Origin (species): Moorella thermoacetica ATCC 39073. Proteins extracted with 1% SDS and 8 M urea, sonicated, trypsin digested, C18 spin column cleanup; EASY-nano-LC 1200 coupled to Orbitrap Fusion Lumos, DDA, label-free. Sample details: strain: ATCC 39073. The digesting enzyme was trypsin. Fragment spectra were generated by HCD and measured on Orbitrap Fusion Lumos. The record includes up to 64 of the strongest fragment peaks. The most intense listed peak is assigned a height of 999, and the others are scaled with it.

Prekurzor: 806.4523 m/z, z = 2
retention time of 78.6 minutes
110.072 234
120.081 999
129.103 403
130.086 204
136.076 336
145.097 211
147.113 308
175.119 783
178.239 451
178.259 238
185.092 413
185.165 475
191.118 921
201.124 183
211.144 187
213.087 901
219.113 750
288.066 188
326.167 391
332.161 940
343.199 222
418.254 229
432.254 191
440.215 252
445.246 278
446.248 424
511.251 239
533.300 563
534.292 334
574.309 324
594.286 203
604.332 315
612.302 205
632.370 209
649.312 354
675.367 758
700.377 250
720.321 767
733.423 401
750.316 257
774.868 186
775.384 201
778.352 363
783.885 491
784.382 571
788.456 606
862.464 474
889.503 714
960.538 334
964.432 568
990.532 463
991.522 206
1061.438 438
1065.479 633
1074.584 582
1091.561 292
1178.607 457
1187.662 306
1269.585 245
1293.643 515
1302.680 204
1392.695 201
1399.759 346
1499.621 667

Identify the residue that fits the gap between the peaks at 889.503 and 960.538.
With a residue mass of 71.037, alanine (A) matches the gap of 71.035.

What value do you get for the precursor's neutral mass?
1610.890 Da, calculated as (m/z − 1.00728) × 2.

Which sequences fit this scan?
VIPDLNATIAAGDTIK (0.99)

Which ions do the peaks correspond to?
  129.103 y1-H2O
  130.086 y1-NH3
  147.113 y1
  185.165 a2
  440.215 internal PDLN
  445.246 y9++
  511.251 internal PDLNA
  533.300 y5
  604.332 y6
  612.302 internal PDLNAT
  675.367 y7
  700.377 y14++
  788.456 y8
  889.503 y9
  960.538 y10
  1074.584 y11
  1187.662 y12
  1302.680 y13
  1399.759 y14

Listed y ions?
y1, y5, y6, y7, y8, y9, y10, y11, y12, y13 and y14.

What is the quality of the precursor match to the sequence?
The m/z should be 806.4512 in theory, so the error is +1.3 ppm.

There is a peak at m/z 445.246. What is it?
The peak at m/z 445.246 is assigned to y9++, which represents the last 9 residues (TIAAGDTIK), charge 2+.